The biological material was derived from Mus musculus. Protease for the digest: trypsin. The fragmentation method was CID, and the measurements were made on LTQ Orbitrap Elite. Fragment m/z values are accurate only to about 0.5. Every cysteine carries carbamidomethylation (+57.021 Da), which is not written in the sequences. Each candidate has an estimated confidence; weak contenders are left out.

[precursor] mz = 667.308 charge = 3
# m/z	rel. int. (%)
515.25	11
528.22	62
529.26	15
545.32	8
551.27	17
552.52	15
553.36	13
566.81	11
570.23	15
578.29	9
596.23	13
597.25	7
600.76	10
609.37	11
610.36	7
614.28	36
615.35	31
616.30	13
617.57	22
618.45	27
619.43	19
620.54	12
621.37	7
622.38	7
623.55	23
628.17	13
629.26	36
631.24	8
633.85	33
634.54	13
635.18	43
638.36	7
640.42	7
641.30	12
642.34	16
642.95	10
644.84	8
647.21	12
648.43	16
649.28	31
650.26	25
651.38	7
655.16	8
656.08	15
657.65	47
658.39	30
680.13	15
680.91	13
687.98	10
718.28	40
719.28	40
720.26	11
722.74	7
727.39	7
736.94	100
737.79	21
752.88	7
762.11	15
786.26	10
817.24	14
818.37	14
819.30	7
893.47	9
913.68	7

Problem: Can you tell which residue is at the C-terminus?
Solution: Arginine, symbol R.

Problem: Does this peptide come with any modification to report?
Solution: Yes. Present: phosphorylation on S4.

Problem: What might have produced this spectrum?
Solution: DPRS(ph)PEPLEEELPQQR, 0.99

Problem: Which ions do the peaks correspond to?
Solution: y4 at 528.22; y5 +L at 641.30; y15^3 at 629.26; b9^2 at 551.27; b12^2 +EEL at 736.94; b15^2 +PQQ at 913.68; b12-98^2 at 687.98; y4 M+1 at 529.26

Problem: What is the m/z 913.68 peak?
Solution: The signal at m/z 913.68 corresponds to b15^2, namely the first 15 residues (DPRSPEPLEEELPQQ), charge 2+.

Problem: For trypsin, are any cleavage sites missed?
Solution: Yes, 1; the enzyme did not cut after R3.

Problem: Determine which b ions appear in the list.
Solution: b9, b12 and b15.